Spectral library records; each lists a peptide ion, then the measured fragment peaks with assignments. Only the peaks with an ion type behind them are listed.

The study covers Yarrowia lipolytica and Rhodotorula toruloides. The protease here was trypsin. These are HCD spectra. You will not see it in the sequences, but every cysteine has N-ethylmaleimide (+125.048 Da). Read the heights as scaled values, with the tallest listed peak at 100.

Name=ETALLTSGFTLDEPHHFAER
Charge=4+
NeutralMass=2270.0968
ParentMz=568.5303
#mass | abundance [%] | Ion
120.080 | 44 | immonium F
175.118 | 9 | y1
187.143 | 19 | int. LT-CO
213.086 | 9 | b2-H2O
215.138 | 10 | int. LT
330.165 | 7 | y5^2
397.208 | 24 | b4-H2O
398.696 | 9 | y6^2
415.218 | 7 | b4
447.221 | 41 | y7^2
455.215 | 19 | int. LDEP
502.737 | 17 | y8-H2O^2
511.742 | 13 | y8^2
522.267 | 14 | y4
611.338 | 8 | b6-H2O
625.798 | 62 | y10^2
659.326 | 20 | y5
667.316 | 7 | y11-H2O^2
676.321 | 100 | y11^2
749.855 | 23 | y12^2
755.391 | 7 | b8-H2O
769.362 | 13 | y13-H2O^2
778.368 | 44 | y13^2
812.878 | 20 | y14-H2O^2
821.884 | 43 | y14^2
863.404 | 11 | y15-H2O^2
872.405 | 24 | y15^2
893.438 | 25 | y7
1022.480 | 8 | y8
1137.503 | 10 | y9
Assignment confidence: almost certain, 99%

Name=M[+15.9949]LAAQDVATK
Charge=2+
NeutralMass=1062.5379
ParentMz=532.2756
#mass | abundance [%] | Ion
129.102 | 9 | y1-H2O
147.112 | 9 | y1
233.131 | 73 | a2
248.161 | 8 | y2
261.126 | 38 | b2
319.196 | 14 | y3
332.163 | 18 | b3
418.266 | 8 | y4
500.277 | 27 | precursor-CH4SO^2
661.353 | 16 | y6
732.389 | 46 | y7
803.425 | 100 | y8
916.509 | 10 | y9
Assignment confidence: almost certain, 99%

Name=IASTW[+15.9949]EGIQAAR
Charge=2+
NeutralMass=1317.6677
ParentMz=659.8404
#mass | abundance [%] | Ion
143.081 | 10 | int. AA
157.133 | 28 | a2
175.119 | 21 | y1
185.127 | 33 | b2
445.249 | 27 | y4
558.342 | 15 | y5
615.356 | 65 | y6
744.398 | 82 | y7
946.470 | 51 | y8
1047.523 | 27 | y9
1134.554 | 100 | y10
1205.593 | 35 | y11
Assignment confidence: highly likely, 90%